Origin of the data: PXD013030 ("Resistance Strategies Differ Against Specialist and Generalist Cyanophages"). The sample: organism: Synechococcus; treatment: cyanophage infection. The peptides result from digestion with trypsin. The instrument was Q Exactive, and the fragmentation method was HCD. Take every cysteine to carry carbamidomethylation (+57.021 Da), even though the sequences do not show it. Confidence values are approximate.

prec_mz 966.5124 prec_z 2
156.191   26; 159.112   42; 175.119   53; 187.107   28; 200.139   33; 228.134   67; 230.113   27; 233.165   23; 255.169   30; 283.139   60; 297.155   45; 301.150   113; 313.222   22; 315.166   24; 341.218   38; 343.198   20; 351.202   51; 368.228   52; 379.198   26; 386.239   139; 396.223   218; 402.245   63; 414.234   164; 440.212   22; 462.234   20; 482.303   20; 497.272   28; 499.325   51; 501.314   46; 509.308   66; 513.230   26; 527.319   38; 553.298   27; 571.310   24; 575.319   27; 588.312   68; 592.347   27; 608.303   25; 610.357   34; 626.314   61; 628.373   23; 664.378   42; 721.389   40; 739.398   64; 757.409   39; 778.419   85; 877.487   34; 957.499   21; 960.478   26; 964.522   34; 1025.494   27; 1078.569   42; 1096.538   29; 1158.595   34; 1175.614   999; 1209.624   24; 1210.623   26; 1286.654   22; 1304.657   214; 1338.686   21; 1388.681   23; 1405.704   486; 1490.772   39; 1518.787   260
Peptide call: SVGGIITEPNSVNYVNLR
Conf.: 99%
Mods: none; Formula: C84H138N24O28; Precursor mass error: -0.5 ppm; Share of listed intensity explained: 80%; Backbone bonds with an ion: 14 of 17; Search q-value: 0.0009; Neutral mass: 1931.010 Da
Peaks accounted for:
mz,ion
159.112,a2
175.119,y1
187.107,b2
200.139,NL-CO internal
228.134,NL internal
283.139,b4-H2O
301.150,b4
341.218,GGII internal
386.239,a5
396.223,b5-H2O
402.245,y3
414.234,b5
499.325,a6
501.314,y4
509.308,b6-H2O
527.319,b6
588.312,y10 2+
610.357,b7-H2O
664.378,y5
739.398,b8-H2O
757.409,b8
778.419,y6
877.487,y7
957.499,p-H2O 2+
964.522,y8
1078.569,y9
1158.595,y10-NH3
1175.614,y10
1286.654,y11-H2O
1304.657,y11
1388.681,y12-NH3
1405.704,y12
1518.787,y13